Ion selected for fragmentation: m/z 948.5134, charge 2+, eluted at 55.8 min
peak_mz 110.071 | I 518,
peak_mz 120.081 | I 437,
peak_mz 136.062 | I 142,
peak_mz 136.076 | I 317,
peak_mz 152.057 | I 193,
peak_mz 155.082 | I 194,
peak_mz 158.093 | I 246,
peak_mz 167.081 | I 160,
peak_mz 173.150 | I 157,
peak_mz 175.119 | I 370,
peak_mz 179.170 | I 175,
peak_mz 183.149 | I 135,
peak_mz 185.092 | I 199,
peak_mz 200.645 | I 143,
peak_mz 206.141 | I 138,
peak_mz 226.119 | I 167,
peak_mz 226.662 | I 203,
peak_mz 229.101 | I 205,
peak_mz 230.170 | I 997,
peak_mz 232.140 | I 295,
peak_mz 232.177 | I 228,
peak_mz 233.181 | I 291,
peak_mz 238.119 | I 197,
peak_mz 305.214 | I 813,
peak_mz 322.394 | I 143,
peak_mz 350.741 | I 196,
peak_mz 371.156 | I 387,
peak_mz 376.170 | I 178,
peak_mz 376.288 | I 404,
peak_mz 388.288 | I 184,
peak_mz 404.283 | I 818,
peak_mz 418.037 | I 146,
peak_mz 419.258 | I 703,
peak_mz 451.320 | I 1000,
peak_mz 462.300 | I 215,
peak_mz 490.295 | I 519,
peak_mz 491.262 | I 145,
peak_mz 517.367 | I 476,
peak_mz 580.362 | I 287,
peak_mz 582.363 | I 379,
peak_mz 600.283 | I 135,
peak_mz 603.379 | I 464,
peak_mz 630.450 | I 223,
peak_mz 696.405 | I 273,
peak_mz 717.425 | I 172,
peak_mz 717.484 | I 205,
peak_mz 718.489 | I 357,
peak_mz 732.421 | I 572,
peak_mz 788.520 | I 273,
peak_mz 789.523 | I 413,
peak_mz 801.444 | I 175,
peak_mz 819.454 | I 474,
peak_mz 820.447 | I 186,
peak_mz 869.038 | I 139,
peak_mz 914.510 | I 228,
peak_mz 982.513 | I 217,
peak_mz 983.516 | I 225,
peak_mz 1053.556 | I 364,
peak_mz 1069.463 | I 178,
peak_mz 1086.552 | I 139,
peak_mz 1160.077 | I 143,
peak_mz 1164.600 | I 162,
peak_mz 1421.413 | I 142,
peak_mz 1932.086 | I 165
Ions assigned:
mz,ion
451.320,y1 +K[TMTpro]
582.363,y2 +M
696.405,y3 +N
914.510,y5 +AF
1164.600,y7 +SY
419.258,b1 +[TMTpro]-N
490.295,b2 +A
603.379,b3 +L
732.421,b4 +E
819.454,b5 +S
982.513,b6 +Y
1053.556,b7 +A
801.444,b5-H2O
462.300,a2
120.081,immonium F
136.076,immonium Y
305.214,cleaved tag
983.516,b6 M+1
First choice: [TMTpro]-NALESYAFNMK[TMTpro] (confidence 99%)
Molecular formula: C73[13C]14H136N16[15N]4O24S
Calculated mass: 1895.0108 Da
Precursor mass error: +0.8 ppm
Explained intensity: 39%
Bond coverage: 10 of 10
Observed mass: 1895.012 Da

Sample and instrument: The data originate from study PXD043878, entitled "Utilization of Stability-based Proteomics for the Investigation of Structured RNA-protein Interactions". The sample derives from Homo sapiens. Experimental condition: strain: LNCaP; material: nuclear lysate. The digesting enzyme was trypsin. Fragment spectra were generated by HCD and measured on Orbitrap Exploris 480.